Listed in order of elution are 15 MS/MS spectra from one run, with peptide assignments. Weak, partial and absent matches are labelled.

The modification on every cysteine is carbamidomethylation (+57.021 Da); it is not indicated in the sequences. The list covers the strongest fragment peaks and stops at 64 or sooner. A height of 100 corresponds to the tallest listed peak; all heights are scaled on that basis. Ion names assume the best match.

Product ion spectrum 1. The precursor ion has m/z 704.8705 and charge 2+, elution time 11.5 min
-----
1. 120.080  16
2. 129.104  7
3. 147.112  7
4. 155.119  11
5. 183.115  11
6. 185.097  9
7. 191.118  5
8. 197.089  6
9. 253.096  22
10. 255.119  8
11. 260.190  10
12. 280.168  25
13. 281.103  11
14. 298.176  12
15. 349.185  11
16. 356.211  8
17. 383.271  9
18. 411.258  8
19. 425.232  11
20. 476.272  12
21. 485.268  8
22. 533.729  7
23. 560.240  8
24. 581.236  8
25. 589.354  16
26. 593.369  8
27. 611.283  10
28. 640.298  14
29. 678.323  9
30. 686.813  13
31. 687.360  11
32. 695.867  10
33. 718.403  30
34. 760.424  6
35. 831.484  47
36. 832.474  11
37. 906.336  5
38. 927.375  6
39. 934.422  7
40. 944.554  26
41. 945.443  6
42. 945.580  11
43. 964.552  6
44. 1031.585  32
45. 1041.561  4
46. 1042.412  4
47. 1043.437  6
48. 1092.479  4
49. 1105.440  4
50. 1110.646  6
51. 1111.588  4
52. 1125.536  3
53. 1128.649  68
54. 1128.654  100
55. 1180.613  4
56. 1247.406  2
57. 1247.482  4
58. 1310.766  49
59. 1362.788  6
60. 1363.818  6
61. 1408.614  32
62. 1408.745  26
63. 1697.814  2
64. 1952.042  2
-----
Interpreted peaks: 129.10 = y1-H2O | 147.11 = y1 | 183.12 = b2-H3PO4 | 253.10 = a2 | 280.17 = b3-H3PO4 | 298.18 = int IPS | 411.26 = int IPSI | 476.27 = y4 | 560.24 = b5-H2O | 589.35 = y5 | 593.37 = b6-H3PO4 | 695.87 = precursor-H2O++ | 718.40 = y6 | 831.48 = y7 | 944.55 = y8 | 964.55 = b9-H3PO4 | 1031.59 = y9 | 1110.65 = y10-H2O | 1128.65 = y10
Call: S(ph)IPSILELESLK
Estimated probability: 0.99
Alternatives: n/a

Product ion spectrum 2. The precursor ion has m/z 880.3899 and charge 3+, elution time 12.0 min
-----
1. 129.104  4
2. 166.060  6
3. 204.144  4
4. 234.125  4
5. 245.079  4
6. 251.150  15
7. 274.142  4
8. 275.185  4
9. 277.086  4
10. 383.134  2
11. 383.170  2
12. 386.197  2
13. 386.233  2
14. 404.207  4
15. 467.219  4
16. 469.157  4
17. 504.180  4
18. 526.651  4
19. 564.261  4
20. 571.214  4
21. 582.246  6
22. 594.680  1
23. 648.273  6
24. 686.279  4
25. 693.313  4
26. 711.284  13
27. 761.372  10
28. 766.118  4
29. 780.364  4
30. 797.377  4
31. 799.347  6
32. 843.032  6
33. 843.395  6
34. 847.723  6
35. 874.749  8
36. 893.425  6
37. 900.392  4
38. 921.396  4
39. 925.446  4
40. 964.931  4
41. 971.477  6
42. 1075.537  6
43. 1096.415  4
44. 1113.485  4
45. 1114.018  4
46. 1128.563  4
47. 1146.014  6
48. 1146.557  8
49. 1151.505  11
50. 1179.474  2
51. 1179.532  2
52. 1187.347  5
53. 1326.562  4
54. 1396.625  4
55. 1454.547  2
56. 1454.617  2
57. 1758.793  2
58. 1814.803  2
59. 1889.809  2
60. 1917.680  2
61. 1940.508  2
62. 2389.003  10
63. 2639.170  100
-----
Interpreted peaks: 251.15 = b2 | 386.20 = y4-H2O | 404.21 = y4 | 467.22 = b4 | 582.25 = b5 | 648.27 = y6 | 711.28 = b6 | 761.37 = y7 | 799.35 = b14-NH3++ | 847.72 = precursor-H3PO4+++ | 964.93 = y17++ | 1128.56 = b10-H2O | 1146.01 = y21-H3PO4++ | 1146.56 = b10 | 1151.51 = y20++ | 1814.80 = y16-NH3 | 2389.00 = y21
Call: IHSEDEPLPKPM(ox)S(ph)GTYLDEEGAK
Estimated probability: 0.50
Alternatives: IHSEDEPLPKPM(ox)SGT(ph)YLDEEGAK (confidence 0.40)
Localization is not certain.

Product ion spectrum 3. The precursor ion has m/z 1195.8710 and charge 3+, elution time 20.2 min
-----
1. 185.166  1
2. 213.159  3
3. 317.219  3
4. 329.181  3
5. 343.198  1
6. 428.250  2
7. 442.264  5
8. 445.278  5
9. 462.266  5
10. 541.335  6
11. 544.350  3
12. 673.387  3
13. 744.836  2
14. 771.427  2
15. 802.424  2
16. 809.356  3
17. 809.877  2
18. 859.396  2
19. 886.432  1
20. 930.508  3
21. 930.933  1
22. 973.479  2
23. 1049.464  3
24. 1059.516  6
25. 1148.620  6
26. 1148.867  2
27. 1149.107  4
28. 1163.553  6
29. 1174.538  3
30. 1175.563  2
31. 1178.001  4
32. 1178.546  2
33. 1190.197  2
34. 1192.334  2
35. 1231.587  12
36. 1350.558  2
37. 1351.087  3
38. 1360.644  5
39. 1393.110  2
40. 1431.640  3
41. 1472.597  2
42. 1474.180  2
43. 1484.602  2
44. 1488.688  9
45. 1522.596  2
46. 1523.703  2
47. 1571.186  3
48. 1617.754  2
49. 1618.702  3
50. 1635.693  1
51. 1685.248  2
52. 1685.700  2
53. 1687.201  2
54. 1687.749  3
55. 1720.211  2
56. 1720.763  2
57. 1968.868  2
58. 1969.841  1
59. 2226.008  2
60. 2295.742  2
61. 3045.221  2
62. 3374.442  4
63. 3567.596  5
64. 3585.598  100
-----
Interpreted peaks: 185.17 = a2 | 213.16 = b2 | 317.22 = y3 | 329.18 = int VTGA | 343.20 = int VDK | 428.25 = y4-NH3 | 442.26 = b5 | 445.28 = y4 | 541.34 = b6 | 544.35 = y5 | 673.39 = y6 | 744.84 = y14++ | 771.43 = b8 | 802.42 = y7 | 809.36 = y15++ | 886.43 = b18-H3PO4++ | 930.93 = y18++ | 973.48 = b10 | 1049.46 = b20++ | 1059.52 = y9 | 1174.54 = y10 | 1178.00 = b23++ | 1190.20 = precursor-NH3+++ | 1231.59 = y11 | 1350.56 = y25++ | 1360.64 = y12 | 1431.64 = y13 | 1472.60 = y27++ | 1488.69 = y14 | 1523.70 = y29-H3PO4++ | 1571.19 = b30++ | 1617.75 = y15 | 1687.20 = y32++ | 1687.75 = y33-H3PO4++ | 1968.87 = b19 | 2226.01 = b22 | 3045.22 = y28 | 3585.60 = precursor
Call: IVTGAVTEDSES(ph)VDKNGSVEGAEGDEQEEVQVAK
Estimated probability: 0.50
Alternatives: IVTGAVTEDSESVDKNGS(ph)VEGAEGDEQEEVQVAK (confidence 0.40); IVTGAVTEDS(ph)ESVDKNGSVEGAEGDEQEEVQVAK (confidence 0.05)
Localization is not certain.

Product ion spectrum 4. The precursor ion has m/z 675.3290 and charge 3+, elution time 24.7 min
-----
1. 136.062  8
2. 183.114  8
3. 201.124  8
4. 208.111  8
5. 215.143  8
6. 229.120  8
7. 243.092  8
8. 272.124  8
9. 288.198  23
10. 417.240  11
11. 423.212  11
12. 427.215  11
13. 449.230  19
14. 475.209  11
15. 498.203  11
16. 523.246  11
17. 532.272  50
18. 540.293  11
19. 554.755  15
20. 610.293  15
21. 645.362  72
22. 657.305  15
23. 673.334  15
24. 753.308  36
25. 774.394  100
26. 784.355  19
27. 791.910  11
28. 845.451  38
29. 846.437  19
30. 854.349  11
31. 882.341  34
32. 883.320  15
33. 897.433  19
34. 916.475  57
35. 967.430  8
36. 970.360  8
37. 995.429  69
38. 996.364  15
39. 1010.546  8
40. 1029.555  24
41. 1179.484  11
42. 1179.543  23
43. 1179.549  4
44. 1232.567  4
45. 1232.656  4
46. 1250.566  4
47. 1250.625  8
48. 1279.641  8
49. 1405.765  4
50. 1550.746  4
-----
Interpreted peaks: 272.12 = int AAE | 288.20 = y2 | 417.24 = y3 | 449.23 = b9-H3PO4++ | 532.27 = y4 | 540.29 = b6-H3PO4 | 554.76 = b10++ | 645.36 = y5 | 774.39 = y6 | 784.36 = b8-H3PO4 | 845.45 = y7 | 882.34 = b8 | 897.43 = b9-H3PO4 | 916.48 = y8 | 995.43 = b9 | 1010.55 = b10-H3PO4 | 1029.56 = y9 | 1179.54 = b11 | 1232.57 = b12-H2O | 1250.57 = b12
Call: S(ph)RSGGIDELLAAEIDEIR
Estimated probability: 0.55
Alternatives: SRS(ph)GGIDELLAAEIDEIR (confidence 0.40)
Localization is not certain.

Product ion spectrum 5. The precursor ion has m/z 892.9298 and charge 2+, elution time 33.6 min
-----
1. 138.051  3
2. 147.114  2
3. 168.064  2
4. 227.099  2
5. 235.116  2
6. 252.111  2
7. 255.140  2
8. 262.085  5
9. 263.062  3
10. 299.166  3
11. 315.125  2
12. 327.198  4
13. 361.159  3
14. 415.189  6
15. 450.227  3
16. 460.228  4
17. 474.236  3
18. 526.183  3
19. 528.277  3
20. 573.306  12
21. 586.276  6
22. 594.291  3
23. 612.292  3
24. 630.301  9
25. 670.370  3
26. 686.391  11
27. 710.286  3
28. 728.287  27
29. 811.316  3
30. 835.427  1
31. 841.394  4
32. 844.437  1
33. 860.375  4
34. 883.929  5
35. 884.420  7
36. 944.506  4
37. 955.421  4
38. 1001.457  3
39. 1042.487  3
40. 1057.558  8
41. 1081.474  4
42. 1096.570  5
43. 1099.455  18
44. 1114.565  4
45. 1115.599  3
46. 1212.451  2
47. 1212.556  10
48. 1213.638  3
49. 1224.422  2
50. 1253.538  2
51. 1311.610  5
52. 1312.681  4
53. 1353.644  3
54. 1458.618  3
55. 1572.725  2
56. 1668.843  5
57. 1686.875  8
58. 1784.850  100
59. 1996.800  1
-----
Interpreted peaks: 147.11 = y1 | 327.20 = b3 | 474.24 = b4 | 526.18 = y4-H2O | 573.31 = b5 | 630.30 = y6-H3PO4 | 686.39 = b6 | 710.29 = y6-H2O | 728.29 = y6 | 883.93 = precursor-H2O++ | 884.42 = precursor-NH3++ | 955.42 = y8 | 1057.56 = b10 | 1081.47 = y10-H2O | 1099.46 = y10 | 1114.57 = y11-H3PO4 | 1212.56 = y11 | 1213.64 = y12-H3PO4 | 1311.61 = y12 | 1572.73 = y14 | 1784.85 = precursor
Call: LVNM(ox)VLGSNLPSETS(ph)K
Estimated probability: 0.60
Alternatives: LVNM(ox)VLGSNLPSET(ph)SK (confidence 0.20); LVNM(ox)VLGSNLPS(ph)ETSK (confidence 0.15)
Localization is not certain.

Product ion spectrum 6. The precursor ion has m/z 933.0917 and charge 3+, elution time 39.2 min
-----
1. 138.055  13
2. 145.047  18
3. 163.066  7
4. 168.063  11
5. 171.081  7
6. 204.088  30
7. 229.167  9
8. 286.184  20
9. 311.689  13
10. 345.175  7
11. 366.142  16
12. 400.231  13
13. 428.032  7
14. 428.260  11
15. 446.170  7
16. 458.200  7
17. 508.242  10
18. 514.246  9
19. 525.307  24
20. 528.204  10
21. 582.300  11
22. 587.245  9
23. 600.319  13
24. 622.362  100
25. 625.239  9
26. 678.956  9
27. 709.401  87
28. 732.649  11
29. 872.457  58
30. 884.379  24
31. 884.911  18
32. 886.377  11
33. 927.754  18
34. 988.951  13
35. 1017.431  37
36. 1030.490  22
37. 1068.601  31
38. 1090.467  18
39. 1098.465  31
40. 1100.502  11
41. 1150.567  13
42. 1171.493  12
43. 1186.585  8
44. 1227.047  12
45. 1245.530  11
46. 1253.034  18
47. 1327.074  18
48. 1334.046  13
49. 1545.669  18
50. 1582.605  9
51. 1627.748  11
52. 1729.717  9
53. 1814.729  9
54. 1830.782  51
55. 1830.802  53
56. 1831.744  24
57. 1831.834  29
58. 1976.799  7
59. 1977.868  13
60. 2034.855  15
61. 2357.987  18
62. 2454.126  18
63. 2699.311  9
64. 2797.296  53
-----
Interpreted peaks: 311.69 = y6++ | 345.18 = b4 | 428.26 = y4 | 446.17 = int PSM(ox)N | 525.31 = y5 | 587.25 = int PGTPM(ox)S | 622.36 = y6 | 709.40 = y7 | 872.46 = y8 | 884.38 = y16++ | 1030.49 = b11 | 1068.60 = y10 | 1090.47 = y20-H2O++ | 1227.05 = y23++
Call: GVSTPGTPM(ox)SVSS(ph)PSM(ox)NPVYSPPPGVR
Estimated probability: 0.60
Alternatives: GVSTPGTPM(ox)SVSSPS(ph)M(ox)NPVYSPPPGVR (confidence 0.15); GVSTPGTPM(ox)SVS(ph)SPSM(ox)NPVYSPPPGVR (confidence 0.05)
Localization is not certain.

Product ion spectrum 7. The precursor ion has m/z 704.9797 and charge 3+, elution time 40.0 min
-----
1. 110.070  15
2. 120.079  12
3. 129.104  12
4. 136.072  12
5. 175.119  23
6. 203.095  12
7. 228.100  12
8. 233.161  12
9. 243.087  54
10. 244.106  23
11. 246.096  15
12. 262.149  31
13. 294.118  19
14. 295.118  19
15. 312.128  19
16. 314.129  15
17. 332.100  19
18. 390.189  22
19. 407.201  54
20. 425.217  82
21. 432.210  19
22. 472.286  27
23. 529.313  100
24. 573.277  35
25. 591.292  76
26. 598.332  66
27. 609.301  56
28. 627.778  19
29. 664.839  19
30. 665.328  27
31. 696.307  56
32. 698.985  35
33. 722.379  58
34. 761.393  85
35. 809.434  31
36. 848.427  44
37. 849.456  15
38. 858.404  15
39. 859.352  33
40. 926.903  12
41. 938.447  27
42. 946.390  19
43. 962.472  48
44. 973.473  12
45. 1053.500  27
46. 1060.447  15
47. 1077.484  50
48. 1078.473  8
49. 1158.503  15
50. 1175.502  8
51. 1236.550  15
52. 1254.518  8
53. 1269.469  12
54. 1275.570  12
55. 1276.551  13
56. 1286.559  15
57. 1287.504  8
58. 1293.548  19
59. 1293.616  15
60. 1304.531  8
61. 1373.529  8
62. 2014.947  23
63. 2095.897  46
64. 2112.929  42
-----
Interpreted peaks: 110.07 = imm(H) | 175.12 = y1 | 262.15 = y2 | 294.12 = b3-H2O | 312.13 = b3 | 407.20 = b4-H2O | 425.22 = b4 | 472.29 = y4 | 529.31 = y5 | 591.29 = b6-H2O | 598.33 = y6-H3PO4 | 609.30 = b6 | 627.78 = b12++ | 696.31 = y6 | 698.99 = precursor-H2O+++ | 722.38 = b7 | 761.39 = y7-H3PO4 | 848.43 = y8-H3PO4 | 938.45 = b9 | 946.39 = y8 | 962.47 = y9-H3PO4 | 1053.50 = b10 | 1060.45 = y9 | 1077.48 = y10-H3PO4 | 1236.55 = b12-H2O | 1287.50 = y11-NH3 | 1293.55 = y12-H3PO4 | 1304.53 = y11 | 1373.53 = y12-H2O | 2112.93 = precursor
Call: HSSLPSLSEDNSYS(ph)GPLSR
Estimated probability: 0.99
Alternatives: n/a

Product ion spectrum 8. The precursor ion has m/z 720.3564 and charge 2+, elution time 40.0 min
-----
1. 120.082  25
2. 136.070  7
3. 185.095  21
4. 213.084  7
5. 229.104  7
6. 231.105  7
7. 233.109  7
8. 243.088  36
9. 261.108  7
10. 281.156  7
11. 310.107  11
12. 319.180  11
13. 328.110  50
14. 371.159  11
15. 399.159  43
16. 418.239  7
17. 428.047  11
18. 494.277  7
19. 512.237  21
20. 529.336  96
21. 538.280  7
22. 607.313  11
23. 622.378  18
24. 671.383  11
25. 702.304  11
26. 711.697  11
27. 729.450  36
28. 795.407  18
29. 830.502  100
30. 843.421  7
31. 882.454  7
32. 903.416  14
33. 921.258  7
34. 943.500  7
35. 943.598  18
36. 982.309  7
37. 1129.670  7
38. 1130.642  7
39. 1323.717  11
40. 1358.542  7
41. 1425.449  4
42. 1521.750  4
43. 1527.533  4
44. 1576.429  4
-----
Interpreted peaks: 120.08 = imm(F) | 185.10 = a2 | 213.08 = b2 | 310.11 = b3-H2O | 328.11 = b3 | 529.34 = y4 | 843.42 = y6 | 1129.67 = y9-H3PO4
Call: DPDRLS(ph)FLLQR
Estimated probability: 0.85
Alternatives: n/a

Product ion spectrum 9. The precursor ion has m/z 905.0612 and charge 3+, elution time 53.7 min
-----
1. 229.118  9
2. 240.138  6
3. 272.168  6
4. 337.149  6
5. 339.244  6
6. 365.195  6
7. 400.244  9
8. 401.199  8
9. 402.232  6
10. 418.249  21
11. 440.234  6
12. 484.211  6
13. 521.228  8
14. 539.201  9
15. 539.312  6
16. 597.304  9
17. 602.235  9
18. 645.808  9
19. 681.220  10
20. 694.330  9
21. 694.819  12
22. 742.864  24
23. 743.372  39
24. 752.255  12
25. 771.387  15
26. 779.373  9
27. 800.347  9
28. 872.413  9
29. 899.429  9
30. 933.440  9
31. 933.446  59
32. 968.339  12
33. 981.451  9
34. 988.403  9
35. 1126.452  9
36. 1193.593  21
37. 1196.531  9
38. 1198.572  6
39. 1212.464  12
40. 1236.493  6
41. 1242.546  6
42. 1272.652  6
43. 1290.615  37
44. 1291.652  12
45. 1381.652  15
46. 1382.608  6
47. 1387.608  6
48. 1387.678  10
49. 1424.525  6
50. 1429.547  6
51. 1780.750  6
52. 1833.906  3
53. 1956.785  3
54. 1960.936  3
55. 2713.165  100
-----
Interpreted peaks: 645.81 = y12++ | 681.22 = b7 | 694.33 = y13++ | 742.86 = y14++ | 743.37 = y14++ M+1 | 752.26 = b8 | 771.39 = y15++ | 779.37 = y7 | 872.41 = precursor-H3PO4+++ | 933.45 = y9 | 968.34 = b10 | 981.45 = y19++ | 1290.62 = y12 | 1387.68 = y13 | 2713.17 = precursor
Call: GASS(ph)PSNASEGFGPPPPYPGSDESTLK
Estimated probability: 0.65
Alternatives: GAS(ph)SPSNASEGFGPPPPYPGSDESTLK (confidence 0.15); GASSPS(ph)NASEGFGPPPPYPGSDESTLK (confidence 0.10)
Localization is not certain.

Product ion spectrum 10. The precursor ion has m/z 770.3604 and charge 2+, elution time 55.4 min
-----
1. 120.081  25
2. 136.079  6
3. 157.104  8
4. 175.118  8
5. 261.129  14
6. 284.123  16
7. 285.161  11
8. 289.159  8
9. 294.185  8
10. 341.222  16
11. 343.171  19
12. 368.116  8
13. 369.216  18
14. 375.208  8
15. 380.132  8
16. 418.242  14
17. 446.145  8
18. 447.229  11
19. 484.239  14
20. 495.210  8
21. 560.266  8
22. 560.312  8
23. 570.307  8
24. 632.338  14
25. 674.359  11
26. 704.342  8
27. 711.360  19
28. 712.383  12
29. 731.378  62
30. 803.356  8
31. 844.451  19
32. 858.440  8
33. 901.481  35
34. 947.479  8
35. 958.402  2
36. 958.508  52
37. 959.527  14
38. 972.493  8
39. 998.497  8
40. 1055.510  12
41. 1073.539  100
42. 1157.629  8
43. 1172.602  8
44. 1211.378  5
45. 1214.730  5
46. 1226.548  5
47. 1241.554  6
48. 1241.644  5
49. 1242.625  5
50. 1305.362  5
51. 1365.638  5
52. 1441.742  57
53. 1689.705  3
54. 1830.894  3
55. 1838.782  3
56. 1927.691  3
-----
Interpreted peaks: 175.12 = y1 | 289.16 = y2 | 368.12 = b3 | 369.22 = b4-H3PO4 | 447.23 = y4 | 484.24 = b5-H3PO4 | 560.31 = y5 | 674.36 = y6 | 711.36 = b8-H3PO4 | 731.38 = y7 | 844.45 = y8 | 901.48 = y9 | 958.51 = y10 | 1055.51 = y11-H2O | 1073.54 = y11 | 1172.60 = y12 | 1241.64 = y13-H2O | 1242.63 = y13-NH3
Call: S(ph)LSVDGGLGNLTGNR
Estimated probability: 0.70
Alternatives: SLS(ph)VDGGLGNLTGNR (confidence 0.25)
Localization is not certain.

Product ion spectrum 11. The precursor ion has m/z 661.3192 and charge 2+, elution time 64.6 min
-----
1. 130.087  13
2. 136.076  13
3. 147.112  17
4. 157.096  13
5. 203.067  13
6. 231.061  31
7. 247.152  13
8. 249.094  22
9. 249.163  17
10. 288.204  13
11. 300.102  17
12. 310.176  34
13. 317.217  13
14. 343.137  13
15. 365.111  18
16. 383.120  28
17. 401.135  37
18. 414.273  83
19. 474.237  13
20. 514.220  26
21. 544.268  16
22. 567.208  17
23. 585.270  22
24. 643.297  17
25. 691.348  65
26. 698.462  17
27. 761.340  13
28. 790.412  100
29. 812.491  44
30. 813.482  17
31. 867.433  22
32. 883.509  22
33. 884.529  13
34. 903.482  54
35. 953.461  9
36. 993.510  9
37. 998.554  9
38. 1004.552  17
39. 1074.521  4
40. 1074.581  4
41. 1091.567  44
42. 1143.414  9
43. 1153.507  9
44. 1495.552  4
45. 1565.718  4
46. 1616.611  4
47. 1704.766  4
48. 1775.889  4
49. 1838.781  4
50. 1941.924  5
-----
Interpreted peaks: 130.09 = y1-NH3 | 136.08 = imm(Y) | 147.11 = y1 | 203.07 = a2 | 231.06 = b2 | 310.18 = y2 | 401.14 = b4-H2O | 514.22 = b5-H2O | 544.27 = y4 | 691.35 = y5 | 790.41 = y6 | 903.48 = y7 | 1004.55 = y8 | 1091.57 = y9
Call: DDSTIVFAYYK
Estimated probability: 0.99
Alternatives: n/a

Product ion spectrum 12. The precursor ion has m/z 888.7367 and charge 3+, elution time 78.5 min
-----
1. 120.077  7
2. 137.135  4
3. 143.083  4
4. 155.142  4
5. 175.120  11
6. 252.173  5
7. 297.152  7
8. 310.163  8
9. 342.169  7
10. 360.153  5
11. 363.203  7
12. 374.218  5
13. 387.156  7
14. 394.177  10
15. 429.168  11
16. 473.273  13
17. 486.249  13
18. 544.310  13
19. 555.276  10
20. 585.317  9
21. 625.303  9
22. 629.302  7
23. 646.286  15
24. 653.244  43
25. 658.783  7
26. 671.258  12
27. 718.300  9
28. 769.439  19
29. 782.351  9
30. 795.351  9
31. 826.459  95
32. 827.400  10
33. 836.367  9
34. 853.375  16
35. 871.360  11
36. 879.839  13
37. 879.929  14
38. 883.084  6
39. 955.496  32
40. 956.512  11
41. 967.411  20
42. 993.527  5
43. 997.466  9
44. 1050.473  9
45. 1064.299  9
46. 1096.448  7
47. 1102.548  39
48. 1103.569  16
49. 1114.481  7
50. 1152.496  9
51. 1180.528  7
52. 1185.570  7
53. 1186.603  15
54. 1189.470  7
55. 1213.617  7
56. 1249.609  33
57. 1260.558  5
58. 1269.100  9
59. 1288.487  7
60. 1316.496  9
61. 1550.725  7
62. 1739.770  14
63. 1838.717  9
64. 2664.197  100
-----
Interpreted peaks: 175.12 = y1 | 394.18 = int VM(ox)F | 486.25 = b4-H3PO4 | 544.31 = y5 | 625.30 = y11++ | 646.29 = int PQAFSD | 653.24 = b5-H2O | 658.78 = b11++ | 671.26 = b5 | 769.44 = y7 | 826.46 = y8 | 955.50 = y9 | 967.41 = b8 | 997.47 = y18++ | 1050.47 = b9-CH4SO | 1096.45 = b19++ | 1102.55 = y10 | 1114.48 = b9 | 1249.61 = y11 | 1550.73 = y14 | 1838.72 = b15 | 2664.20 = precursor
Call: M(ox)RS(ph)LSPQAFSDVM(ox)FEGPQAGQIR
Estimated probability: 0.80
Alternatives: M(ox)RSLS(ph)PQAFSDVM(ox)FEGPQAGQIR (confidence 0.15)
Localization is not certain.

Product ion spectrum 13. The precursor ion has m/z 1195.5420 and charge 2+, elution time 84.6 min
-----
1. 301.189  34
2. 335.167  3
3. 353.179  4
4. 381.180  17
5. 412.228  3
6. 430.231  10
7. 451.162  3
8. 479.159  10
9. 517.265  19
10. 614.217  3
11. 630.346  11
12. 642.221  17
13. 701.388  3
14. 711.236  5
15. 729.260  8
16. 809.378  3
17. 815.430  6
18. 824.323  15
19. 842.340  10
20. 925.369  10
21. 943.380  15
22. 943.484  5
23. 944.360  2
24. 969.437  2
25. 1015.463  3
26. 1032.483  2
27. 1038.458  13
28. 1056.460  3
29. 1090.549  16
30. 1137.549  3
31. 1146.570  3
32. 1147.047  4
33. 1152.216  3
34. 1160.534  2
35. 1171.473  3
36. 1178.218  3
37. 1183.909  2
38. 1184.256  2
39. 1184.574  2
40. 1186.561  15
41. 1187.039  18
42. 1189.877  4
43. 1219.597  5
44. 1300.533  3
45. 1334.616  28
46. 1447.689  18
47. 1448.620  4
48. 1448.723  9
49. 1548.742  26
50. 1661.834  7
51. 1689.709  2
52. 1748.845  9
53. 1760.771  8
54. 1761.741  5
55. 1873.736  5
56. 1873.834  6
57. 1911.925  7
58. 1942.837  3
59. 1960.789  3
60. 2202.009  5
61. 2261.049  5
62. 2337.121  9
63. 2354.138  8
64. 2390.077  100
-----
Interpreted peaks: 301.19 = y3 | 381.18 = b4-H2O | 430.23 = y4 | 517.27 = y5 | 630.35 = y6 | 642.22 = b5 | 701.39 = y7 | 711.24 = b6-H2O | 729.26 = b6 | 815.43 = y8 | 824.32 = b7-H2O | 842.34 = b7 | 925.37 = b8-H2O | 943.38 = b8 | 943.48 = y9 | 1038.46 = b9-H2O | 1056.46 = b9 | 1090.55 = y10 | 1146.57 = precursor-H3PO4++ | 1171.47 = b10 | 1186.56 = precursor-H2O++ | 1187.04 = precursor-NH3++ | 1219.60 = y11 | 1300.53 = b11 | 1334.62 = y12 | 1447.69 = y13 | 1548.74 = y14 | 1661.83 = y15 | 1689.71 = b14 | 1748.85 = y16 | 1760.77 = b15 | 1873.83 = b16 | 1942.84 = b17-H2O | 2261.05 = y20-H2O | 2390.08 = precursor
Call: (pyro)-QSSIY(ph)SLTLDEFQNALSEPGK
Estimated probability: 0.85
Alternatives: (pyro)-QSS(ph)IYSLTLDEFQNALSEPGK (confidence 0.05); (pyro)-QS(ph)SIYSLTLDEFQNALSEPGK (confidence 0.05)
Localization is not certain.

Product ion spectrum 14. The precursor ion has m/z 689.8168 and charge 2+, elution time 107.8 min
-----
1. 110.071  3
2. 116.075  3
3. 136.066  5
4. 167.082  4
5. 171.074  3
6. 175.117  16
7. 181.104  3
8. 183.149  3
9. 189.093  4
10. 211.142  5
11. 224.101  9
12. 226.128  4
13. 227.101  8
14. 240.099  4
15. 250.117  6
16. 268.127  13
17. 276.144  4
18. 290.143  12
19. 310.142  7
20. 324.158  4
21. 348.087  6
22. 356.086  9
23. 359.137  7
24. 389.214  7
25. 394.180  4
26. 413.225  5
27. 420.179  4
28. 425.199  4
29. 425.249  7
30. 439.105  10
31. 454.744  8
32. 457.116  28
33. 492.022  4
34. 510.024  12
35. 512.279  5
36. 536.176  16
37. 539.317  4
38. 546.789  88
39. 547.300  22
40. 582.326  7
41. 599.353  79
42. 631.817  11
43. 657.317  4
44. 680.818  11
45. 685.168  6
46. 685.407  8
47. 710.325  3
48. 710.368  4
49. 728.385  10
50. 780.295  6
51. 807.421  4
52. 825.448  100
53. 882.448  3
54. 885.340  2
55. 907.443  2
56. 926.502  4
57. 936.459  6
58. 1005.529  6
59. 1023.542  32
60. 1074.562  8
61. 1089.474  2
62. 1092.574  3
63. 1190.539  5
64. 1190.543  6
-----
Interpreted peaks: 171.07 = b2-H2O | 175.12 = y1 | 183.15 = int PL-CO | 211.14 = int PL | 227.10 = int PE | 290.14 = y2 | 356.09 = b3 | 389.21 = y3 | 413.23 = y7++ | 425.20 = int PTPE | 454.74 = y8-H2O++ | 512.28 = y9++ | 536.18 = b5-H2O | 546.79 = y10-H3PO4++ | 582.33 = y5-NH3 | 599.35 = y5 | 680.82 = precursor-H2O++ | 728.39 = y6 | 780.30 = b7 | 807.42 = y7-H2O | 825.45 = y7 | 926.50 = y8 | 1005.53 = y9-H2O | 1023.54 = y9 | 1089.47 = b10 | 1092.57 = y10-H3PO4 | 1190.54 = y10
Call: STS(ph)PTPEPLVDR
Estimated probability: 0.98
Alternatives: n/a

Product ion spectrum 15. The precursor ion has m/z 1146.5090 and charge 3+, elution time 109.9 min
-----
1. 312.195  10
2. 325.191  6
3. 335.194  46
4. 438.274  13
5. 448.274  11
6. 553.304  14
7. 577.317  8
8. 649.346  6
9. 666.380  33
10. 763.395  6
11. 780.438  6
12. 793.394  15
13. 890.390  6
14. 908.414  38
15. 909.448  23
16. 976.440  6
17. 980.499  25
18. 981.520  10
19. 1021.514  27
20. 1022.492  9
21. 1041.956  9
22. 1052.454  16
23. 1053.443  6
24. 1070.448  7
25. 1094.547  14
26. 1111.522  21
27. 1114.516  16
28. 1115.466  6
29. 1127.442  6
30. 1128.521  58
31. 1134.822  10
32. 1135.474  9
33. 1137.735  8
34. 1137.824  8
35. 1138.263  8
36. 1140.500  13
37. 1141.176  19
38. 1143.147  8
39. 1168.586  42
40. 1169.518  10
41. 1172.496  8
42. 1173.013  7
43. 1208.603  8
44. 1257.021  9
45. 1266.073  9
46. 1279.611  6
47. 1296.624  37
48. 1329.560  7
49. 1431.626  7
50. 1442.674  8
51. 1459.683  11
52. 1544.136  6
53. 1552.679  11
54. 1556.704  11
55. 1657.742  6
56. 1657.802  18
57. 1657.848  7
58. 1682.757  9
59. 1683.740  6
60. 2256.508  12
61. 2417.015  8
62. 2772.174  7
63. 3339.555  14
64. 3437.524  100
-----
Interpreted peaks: 325.19 = int PNL | 335.19 = y3 | 438.27 = int PNLL | 448.27 = y4 | 553.30 = b5 | 577.32 = y5 | 649.35 = b6-NH3 | 666.38 = b6 | 763.40 = b7-NH3 | 780.44 = b7 | 793.39 = y7 | 908.41 = y8 | 980.50 = b9 | 1021.51 = y9 | 1041.96 = y18++ | 1094.55 = b10 | 1115.47 = y19++ | 1140.50 = precursor-H2O+++ | 1168.59 = y10 | 1172.50 = y20++ | 1208.60 = b11 | 1279.61 = y11-NH3 | 1296.62 = y11 | 1329.56 = y23++ | 1442.67 = b13 | 1459.68 = y12 | 1556.70 = b14 | 1657.80 = y14 | 1682.76 = b16-H3PO4 | 2417.02 = b21 | 2772.17 = y24 | 3437.52 = precursor
Call: VEPNLLNEANNM(ox)SNGS(ph)PTYQFLDDTEISTK
Estimated probability: 0.90
Alternatives: VEPNLLNEANNM(ox)S(ph)NGSPTYQFLDDTEISTK (confidence 0.10)
Localization is not certain.

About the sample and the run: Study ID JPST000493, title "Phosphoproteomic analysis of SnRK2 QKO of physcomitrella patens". Recorded for this sample: organism: Physcomitrella patens. Proteins were cut into peptides with trypsin. Mass spectrometer: TripleTOF 5600.